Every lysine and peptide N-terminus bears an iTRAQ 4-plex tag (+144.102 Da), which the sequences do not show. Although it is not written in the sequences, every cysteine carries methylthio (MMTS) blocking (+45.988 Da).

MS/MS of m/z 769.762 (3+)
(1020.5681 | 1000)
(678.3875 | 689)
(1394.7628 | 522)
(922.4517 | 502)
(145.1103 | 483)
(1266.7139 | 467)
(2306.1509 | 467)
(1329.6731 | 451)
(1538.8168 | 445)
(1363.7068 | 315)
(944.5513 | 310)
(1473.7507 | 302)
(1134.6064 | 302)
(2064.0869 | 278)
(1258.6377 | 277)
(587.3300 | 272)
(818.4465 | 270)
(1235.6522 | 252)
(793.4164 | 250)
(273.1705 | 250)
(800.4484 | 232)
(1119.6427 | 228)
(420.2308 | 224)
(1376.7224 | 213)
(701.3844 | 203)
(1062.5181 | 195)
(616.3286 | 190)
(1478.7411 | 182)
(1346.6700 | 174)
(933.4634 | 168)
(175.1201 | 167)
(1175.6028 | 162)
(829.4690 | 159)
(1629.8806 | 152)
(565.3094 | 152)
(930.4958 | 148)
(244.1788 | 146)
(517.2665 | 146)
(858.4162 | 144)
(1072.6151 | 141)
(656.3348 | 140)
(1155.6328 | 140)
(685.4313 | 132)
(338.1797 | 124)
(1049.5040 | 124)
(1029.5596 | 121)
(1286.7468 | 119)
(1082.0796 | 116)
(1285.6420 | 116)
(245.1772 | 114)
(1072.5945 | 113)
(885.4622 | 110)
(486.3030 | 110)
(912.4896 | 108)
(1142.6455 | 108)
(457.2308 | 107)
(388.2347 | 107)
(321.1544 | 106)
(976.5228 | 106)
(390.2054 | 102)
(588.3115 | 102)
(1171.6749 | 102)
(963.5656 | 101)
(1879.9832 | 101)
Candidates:
- VLAEKDQTLVEDLQVYR | 0.99
Modifications: only the fixed ones
Intensity explained: 35%
Cleavages seen: 13 of 16
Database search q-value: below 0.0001
Measured neutral mass: 2306.264 Da
What each peak is: 678.3875 (y5+), 922.4517 (y7+), 1363.7068 (y11+), 944.5513 (b6+), 1134.6064 (y9+), 2064.0869 (y16+), 587.3300 (b8++), 1235.6522 (y10+), 793.4164 (y6+), 1478.7411 (y12+), 1346.6700 (y11-NH3+), 175.1201 (y1+), 1629.8806 (b12+), 565.3094 (y4+), 244.1788 (b1+), 517.2665 (internal-EKD), 1072.6151 (b7+), 1155.6328 (b8-H2O+), 338.1797 (y2+), 1286.7468 (b9+), 321.1544 (y2-NH3+), 1879.9832 (y14+)

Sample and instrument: The sample was prepared from Acidithiobacillus ferrooxidans ATCC 53993. Conditions of this sample: strain: ATCC 53993; material: cells; itraq mix: control (114), adapted to 100 mM CdSO4 (115), 60 min shock in 75 mM CdSO4 (116). Protease used: trypsin. The experiment used TripleTOF 5600 as its mass spectrometer.